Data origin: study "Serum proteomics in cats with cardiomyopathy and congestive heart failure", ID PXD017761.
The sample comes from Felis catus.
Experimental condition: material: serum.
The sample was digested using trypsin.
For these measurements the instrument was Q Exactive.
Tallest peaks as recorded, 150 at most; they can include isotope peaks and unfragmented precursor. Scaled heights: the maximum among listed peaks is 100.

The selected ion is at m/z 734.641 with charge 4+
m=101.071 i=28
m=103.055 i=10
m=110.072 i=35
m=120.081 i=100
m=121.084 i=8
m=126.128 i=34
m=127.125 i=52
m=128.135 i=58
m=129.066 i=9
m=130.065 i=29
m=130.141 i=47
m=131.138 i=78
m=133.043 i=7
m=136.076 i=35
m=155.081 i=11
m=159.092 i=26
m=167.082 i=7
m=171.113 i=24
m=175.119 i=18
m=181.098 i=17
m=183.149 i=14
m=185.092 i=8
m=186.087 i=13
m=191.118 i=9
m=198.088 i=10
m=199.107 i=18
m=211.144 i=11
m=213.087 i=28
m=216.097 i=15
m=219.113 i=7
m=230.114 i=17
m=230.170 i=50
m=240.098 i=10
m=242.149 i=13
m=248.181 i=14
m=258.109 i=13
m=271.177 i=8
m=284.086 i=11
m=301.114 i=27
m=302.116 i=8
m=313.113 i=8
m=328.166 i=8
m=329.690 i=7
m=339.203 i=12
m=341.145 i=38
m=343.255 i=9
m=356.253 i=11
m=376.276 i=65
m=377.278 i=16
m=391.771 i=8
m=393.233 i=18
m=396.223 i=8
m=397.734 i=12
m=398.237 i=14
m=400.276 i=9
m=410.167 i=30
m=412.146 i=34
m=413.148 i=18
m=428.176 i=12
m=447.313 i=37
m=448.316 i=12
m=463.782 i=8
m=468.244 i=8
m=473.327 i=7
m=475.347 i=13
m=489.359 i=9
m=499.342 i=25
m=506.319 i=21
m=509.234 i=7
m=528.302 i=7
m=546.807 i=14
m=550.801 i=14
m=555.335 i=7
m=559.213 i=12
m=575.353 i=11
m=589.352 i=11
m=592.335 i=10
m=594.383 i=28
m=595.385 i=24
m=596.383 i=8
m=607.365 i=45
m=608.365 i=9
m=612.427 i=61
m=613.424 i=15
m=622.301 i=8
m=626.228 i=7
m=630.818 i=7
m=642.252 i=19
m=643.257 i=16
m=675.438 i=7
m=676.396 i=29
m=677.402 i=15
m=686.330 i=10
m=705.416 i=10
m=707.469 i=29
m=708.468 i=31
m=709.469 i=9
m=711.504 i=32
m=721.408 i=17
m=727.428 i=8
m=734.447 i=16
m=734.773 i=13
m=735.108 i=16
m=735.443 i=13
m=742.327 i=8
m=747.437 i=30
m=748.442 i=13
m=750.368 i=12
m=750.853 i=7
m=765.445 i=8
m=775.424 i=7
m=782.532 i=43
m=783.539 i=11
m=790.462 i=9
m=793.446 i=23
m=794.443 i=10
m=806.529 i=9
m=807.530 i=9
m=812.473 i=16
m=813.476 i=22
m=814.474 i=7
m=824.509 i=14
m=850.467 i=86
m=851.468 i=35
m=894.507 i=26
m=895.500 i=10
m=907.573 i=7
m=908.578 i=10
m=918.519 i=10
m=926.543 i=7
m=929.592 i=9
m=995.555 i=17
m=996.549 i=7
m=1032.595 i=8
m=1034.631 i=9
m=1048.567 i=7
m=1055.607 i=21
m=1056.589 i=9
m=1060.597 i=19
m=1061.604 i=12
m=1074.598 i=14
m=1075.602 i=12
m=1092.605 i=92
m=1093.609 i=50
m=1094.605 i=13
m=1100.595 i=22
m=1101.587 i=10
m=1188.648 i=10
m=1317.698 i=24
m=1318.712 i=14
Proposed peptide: [TMT6plex]-YLTWGPLQEPDQSVPTFATTSVLR (confidence 0.99)
PTMs: a TMT 6/10/11-plex tag on the N-terminus; Share of listed intensity explained: 46%; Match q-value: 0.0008; Measured neutral mass: 2934.535 Da
Assigned peaks:
| m/z | ion |
|---|---|
| 120.081 | imm. F |
| 1092.605 | y10 |
| 850.467 | b5 |
| 131.138 | reporter |
| 128.135 | reporter |
| 127.125 | reporter |
| 230.170 | whole tag |
| 1093.609 | y10 isotope |
| 130.141 | reporter |
| 607.365 | b3 |
| 341.145 | internal PDQ |
| 136.076 | imm. Y |
| 851.468 | b5 isotope |
| 126.128 | reporter |
| 747.437 | y7 |
| 676.396 | y6 |
| 101.071 | imm. Q |
| 159.092 | imm. W |
| 894.507 | y8 |
| 1317.698 | b9 |
| 793.446 | b4 |
| 506.319 | b2 |
| 1060.597 | b7 |
| 393.233 | b1 |
| 175.119 | y1 |
| 995.555 | y9 |
| 677.402 | y6 isotope |
| 1074.598 | y10-18 |
| 1318.712 | b9 isotope |
| 546.807 | y10^2 |
| 1094.605 | y10 2nd isotope |
| 748.442 | y7 isotope |
| 428.176 | internal PDQS |
| 339.203 | internal PLQ |
| 1061.604 | b7 isotope |
| 1075.602 | y10-18 isotope |
| 575.353 | y5 |
| 589.352 | b3-18 |
| 1188.648 | b8 |
| 794.443 | b4 isotope |
| 608.365 | b3 isotope |
| 765.445 | a4 |
| 396.223 | internal GPLQ |
| 121.084 | imm. F isotope |
| 271.177 | y2-17 |
| 468.244 | internal PLQE |
Another precursor seems to contribute: [TMT6plex]-GLVLVAFSQYLQQC[Carbamidomethyl]PFEDHVK[TMT6plex], 4+, precursor 734.90. Ions: y1 376.276, b2 400.276, y2 475.347, b3 499.342, b4 612.427, y4 727.428, b6 782.532, y7 1100.595